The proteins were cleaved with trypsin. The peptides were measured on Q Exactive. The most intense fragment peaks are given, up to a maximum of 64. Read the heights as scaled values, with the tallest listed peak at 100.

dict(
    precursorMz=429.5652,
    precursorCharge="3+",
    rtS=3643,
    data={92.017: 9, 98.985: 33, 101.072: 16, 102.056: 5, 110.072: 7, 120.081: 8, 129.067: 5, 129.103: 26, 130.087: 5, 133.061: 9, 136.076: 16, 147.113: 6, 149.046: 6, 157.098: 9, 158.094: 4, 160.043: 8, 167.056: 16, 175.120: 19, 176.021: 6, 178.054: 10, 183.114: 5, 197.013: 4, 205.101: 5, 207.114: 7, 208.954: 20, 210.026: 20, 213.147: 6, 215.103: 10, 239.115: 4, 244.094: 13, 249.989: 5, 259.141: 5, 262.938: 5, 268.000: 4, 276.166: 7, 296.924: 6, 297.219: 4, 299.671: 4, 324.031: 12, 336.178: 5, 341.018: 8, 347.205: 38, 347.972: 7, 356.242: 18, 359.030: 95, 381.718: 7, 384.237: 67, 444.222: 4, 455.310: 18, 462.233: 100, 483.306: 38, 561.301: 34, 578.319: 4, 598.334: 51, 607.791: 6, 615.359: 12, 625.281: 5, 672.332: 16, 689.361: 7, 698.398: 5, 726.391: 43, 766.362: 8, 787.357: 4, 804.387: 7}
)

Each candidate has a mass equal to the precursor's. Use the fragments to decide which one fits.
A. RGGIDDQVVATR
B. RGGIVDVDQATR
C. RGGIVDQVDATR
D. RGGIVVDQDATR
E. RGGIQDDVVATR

C, which is RGGIVDQVDATR. Match counts for b and y ions: 4 for A, 9 for B, 12 for C, 7 for D and 4 for E.

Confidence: very high
Peaks accounted for: 175.120 (y1) | 276.166 (y2) | 347.205 (y3) | 462.233 (y4) | 561.301 (y5) | 689.361 (y6) | 804.387 (y7) | 384.237 (b4) | 483.306 (b5) | 598.334 (b6) | 299.671 (b6 2+) | 726.391 (b7) | 158.094 (y1-NH3) | 259.141 (y2-NH3) | 444.222 (y4-H2O) | 672.332 (y6-NH3) | 336.178 (y6-H2O 2+) | 787.357 (y7-NH3) | 356.242 (a4) | 455.310 (a5) | 698.398 (a7) | 215.103 (int(VD)) | 244.094 (int(DQ)) | 101.072 (imm. Q)